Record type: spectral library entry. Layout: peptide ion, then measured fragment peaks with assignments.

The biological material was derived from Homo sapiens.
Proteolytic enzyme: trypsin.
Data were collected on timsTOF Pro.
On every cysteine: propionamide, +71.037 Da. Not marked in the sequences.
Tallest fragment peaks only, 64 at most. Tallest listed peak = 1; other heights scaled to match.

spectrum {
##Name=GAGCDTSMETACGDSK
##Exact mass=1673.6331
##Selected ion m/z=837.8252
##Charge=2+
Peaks
(1674.6412 1.00)[prec] (1676.7721 0.24) (580.2388 0.22)[y5] (881.3597 0.21)[y8] (1099.4360 0.21)[y10] (752.3273 0.21)[y7] (406.1937 0.15)[y4] (1200.4753 0.15)[y11]
(651.2798 0.15)[y6] (1672.8010 0.13) (1316.5125 0.13) (1012.3939 0.11)[y9] (1012.4213 0.10) (475.1605 0.10)[b5] (1546.5853 0.09)[y14] (765.2851 0.09)[y14-NH3²⁺]
(829.3114 0.08)[prec-NH3²⁺] (558.2047 0.08)[b6-H2O] (746.2864 0.07) (645.2343 0.06)[b7-H2O] (1621.6022 0.06) (1095.4135 0.06)[b11] (1315.5262 0.05)[y12] (360.1358 0.05)[b4]
(809.3045 0.05)[y15²⁺] (828.8219 0.05)[prec-H2O²⁺] (663.2393 0.05)[b7] (758.2410 0.04) (776.2950 0.04) (332.1377 0.04)[a4] (796.2642 0.03) (948.4992 0.03)
(1077.4172 0.03)[b11-H2O] (794.2878 0.03)[b8] (745.7819 0.03) (548.2112 0.03) (623.6589 0.03) (764.7975 0.03)[y14-H2O²⁺] (1270.4559 0.03) (685.2189 0.02)
(828.2589 0.02) (685.2723 0.02) (947.4942 0.02) (640.7524 0.02) (764.8454 0.02) (819.8851 0.02) (647.6584 0.02) (577.2087 0.02)
(816.7869 0.02) (834.8689 0.02) (905.2822 0.02) (414.1667 0.02) (828.7985 0.02) (495.1611 0.02) (712.2758 0.02) (808.3476 0.02)
(366.1358 0.02) (448.1533 0.02)[GCDT internal] (738.2532 0.02) (484.6471 0.02) (687.6981 0.02) (862.2778 0.02) (470.1368 0.02) (719.2820 0.02)
}
Match probability: 0.99

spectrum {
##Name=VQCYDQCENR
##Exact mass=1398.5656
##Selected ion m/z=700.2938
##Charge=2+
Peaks
(1172.4459 1.00)[y8] (998.4021 0.58)[y7] (720.3149 0.49)[y5] (642.2516 0.36)[y9-NH3²⁺] (835.3357 0.31)[y6] (641.7475 0.18)[y9-H2O²⁺] (602.2404 0.17) (835.3589 0.16)
(418.2035 0.15)[y3] (587.2287 0.15) (304.1213 0.15) (702.3492 0.15) (592.2494 0.14)[y4] (303.1092 0.13) (297.1554 0.10) (584.2347 0.10)
(581.2029 0.09)[QCYD internal] (683.2781 0.09) (684.2810 0.09) (691.7769 0.09)[prec-NH3²⁺] (424.2303 0.09) (416.1621 0.09) (245.0683 0.09) (669.3224 0.09)
(471.3510 0.08) (553.2212 0.08) (402.1723 0.08) (607.2265 0.08) (615.2944 0.08) (650.7664 0.08)[y9²⁺] (587.2515 0.07) (620.7418 0.07)
(536.2393 0.07) (632.3369 0.07) (633.7844 0.07) (586.7222 0.07)[y8²⁺] (638.3116 0.07) (580.8013 0.07) (724.1636 0.07) (261.1311 0.06)
(333.1692 0.06) (848.2616 0.06) (1007.3936 0.06) (1202.4358 0.06) (884.3655 0.06) (435.1358 0.06) (548.2081 0.06)[b4-NH3] (313.1122 0.06)
(629.6992 0.05) (1015.3919 0.05) (1239.5428 0.05) (896.4482 0.05) (533.1533 0.05) (702.3679 0.05) (1173.4889 0.05) (1053.4028 0.05)
(961.3292 0.05) (555.7715 0.05) (572.3090 0.05) (735.2333 0.05) (703.2805 0.04)[y5-NH3] (272.1315 0.04)[y2-NH3] (500.7101 0.04) (1150.4595 0.04)
}
Match probability: 0.99

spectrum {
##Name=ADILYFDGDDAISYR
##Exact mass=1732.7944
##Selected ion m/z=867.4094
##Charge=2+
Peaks
(1158.5042 1.00)[y10] (1011.4363 0.66)[y9] (1321.5680 0.64)[y11] (896.4115 0.42)[y8] (413.2405 0.34)[b4] (300.1556 0.33)[b3] (1084.4978 0.31) (296.1603 0.30)
(983.4453 0.29) (1736.8711 0.28) (682.3577 0.28) (576.3041 0.27)[b5] (1327.5748 0.23) (400.2573 0.21) (425.2173 0.21)[y3] (652.3298 0.19)
(548.3087 0.18)[a5] (810.3923 0.18) (1434.6534 0.17)[y12] (839.3883 0.15)[y7] (1733.7994 0.14)[prec] (523.2842 0.13) (724.3617 0.13)[y6] (609.3373 0.12)[y5]
(1213.5319 0.12) (538.2986 0.12)[y4] (1713.7819 0.12) (1731.8512 0.11) (1168.5469 0.10) (385.2482 0.09) (463.2189 0.09) (1505.7367 0.09)
(610.2910 0.09) (409.2445 0.08) (438.2403 0.08) (456.2514 0.08) (723.3741 0.07)[b6] (1730.9163 0.07) (776.3885 0.07) (338.1849 0.07)[y2]
(857.5135 0.07) (774.4208 0.06) (1672.8593 0.06) (1338.6309 0.06) (1453.6769 0.06) (635.3046 0.06) (570.3604 0.06) (418.1973 0.06)
(569.3303 0.06) (774.8762 0.06) (793.3862 0.05) (531.2819 0.05) (310.1749 0.05) (497.2070 0.05) (1440.6848 0.05) (661.2900 0.05)[y11²⁺]
(1322.6124 0.05) (926.4287 0.05) (558.2935 0.05)[b5-H2O] (908.4056 0.05) (1417.6805 0.05) (560.3099 0.05) (1600.7955 0.04) (249.1602 0.04)
}
Match probability: 0.99

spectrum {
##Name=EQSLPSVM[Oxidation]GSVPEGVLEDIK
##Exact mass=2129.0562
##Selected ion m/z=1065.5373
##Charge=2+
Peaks
(2130.0579 1.00)[prec] (1672.8469 0.52)[y16] (999.5332 0.28)[y9] (440.2160 0.18)[b4-H2O] (2134.1233 0.15) (2134.0029 0.15) (327.1315 0.13)[b3-H2O] (617.3485 0.11)[y5]
(458.2248 0.10)[b4] (1131.5333 0.10)[b11] (1672.8219 0.10) (723.3596 0.06)[b7-H2O] (705.3499 0.05) (1389.6920 0.05)[y13] (1057.5376 0.05) (624.3074 0.04)[b6-H2O]
(1113.5237 0.04)[b11-H2O] (828.9241 0.04) (1489.7604 0.04) (1786.9459 0.04) (240.0982 0.04)[b2-H2O] (1243.6615 0.04)[y12+i] (804.9217 0.04) (1830.9473 0.04)
(774.4429 0.04) (422.2037 0.03) (2095.0364 0.03) (1982.9841 0.03)[y19-H2O] (558.2471 0.03) (1242.6621 0.03)[y12] (1185.6450 0.03)[y11] (656.3059 0.03)
(773.4476 0.03)[y7] (642.3082 0.03)[b6] (1095.5128 0.03) (945.4254 0.03)[b9] (741.3749 0.03)[b7] (1057.5791 0.03) (937.5031 0.03) (1033.4792 0.03)
(422.2143 0.03) (674.3371 0.03) (610.3098 0.03) (741.3425 0.03) (412.2209 0.02) (430.2378 0.02) (504.2721 0.02)[y4] (674.3190 0.02)
(555.2731 0.02)[b5] (889.4139 0.02) (999.4518 0.02) (1318.6781 0.02) (2111.9578 0.02) (610.8225 0.02) (789.9047 0.02) (784.4096 0.02)
(970.7095 0.02) (1000.9280 0.02) (936.4464 0.02) (1098.5955 0.02)[y10] (1149.5663 0.02) (342.1869 0.02) (362.1315 0.02) (766.3807 0.02)
}
Match probability: 0.99